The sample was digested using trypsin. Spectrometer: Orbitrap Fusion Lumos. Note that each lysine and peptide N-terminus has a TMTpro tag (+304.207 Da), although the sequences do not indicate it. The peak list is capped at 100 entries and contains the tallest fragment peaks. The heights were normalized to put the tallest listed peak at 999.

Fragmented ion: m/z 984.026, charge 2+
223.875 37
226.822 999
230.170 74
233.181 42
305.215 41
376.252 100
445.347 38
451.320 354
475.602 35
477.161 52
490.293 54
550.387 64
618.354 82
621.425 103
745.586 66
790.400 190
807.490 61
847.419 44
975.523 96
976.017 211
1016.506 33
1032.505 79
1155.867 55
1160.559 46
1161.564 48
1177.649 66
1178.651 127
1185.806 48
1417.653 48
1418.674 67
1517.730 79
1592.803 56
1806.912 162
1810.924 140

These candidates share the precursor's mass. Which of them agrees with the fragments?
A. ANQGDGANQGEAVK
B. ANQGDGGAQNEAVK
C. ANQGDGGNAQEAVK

The answer is ANQGDGANQGEAVK, option A.

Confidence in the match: 99%
Peak annotations:
305.22 cleaved tag
376.25 b1
451.32 y1
490.29 b2
550.39 y2
618.35 b3
621.43 y3
790.40 b5
807.49 y5
847.42 b6
1032.51 b8
1160.56 b9
1161.56 b9 iso1
1177.65 y9
1417.65 b12